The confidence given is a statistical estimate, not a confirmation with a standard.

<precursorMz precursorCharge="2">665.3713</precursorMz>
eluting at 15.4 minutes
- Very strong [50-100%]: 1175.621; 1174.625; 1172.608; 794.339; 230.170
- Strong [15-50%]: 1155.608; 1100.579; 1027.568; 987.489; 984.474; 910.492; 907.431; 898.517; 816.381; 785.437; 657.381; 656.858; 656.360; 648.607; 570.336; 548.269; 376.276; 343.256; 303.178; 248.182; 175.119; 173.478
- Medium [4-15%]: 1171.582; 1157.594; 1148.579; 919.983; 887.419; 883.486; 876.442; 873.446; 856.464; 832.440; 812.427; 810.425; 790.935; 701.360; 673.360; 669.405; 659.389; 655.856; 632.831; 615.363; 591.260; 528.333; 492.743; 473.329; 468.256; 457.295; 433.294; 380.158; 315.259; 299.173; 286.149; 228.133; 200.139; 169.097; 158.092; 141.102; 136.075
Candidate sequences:
- (tmt)-LNAEQLEQR - near certain
Monoisotopic mass: 1328.7251 Da
Precursor error: +2.2 ppm
Residues the ladder does not order: none
Peak assignments: [(230.17, "intact tag"), (785.44, "b5"), (987.49, "y8"), (1027.57, "b7"), (303.18, "y2"), (175.12, "y1"), (657.38, "b4"), (898.52, "b6"), (656.86, "prec-NH3^2"), (343.26, "b1"), (1155.61, "b8"), (656.36, "prec-H2O^2"), (315.26, "a1"), (673.36, "y5"), (528.33, "b3"), (158.09, "y1-NH3"), (457.30, "b2"), (873.45, "y7"), (286.15, "y2-NH3")]

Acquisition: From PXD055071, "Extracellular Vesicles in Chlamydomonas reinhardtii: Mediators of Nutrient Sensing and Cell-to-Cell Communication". Sample from Chlamydomonas reinhardtii. Sample conditions: material: extracellular vesicles from culture medium. The enzyme used for digestion was trypsin. The spectra come from Orbitrap Fusion, and fragmentation was by HCD.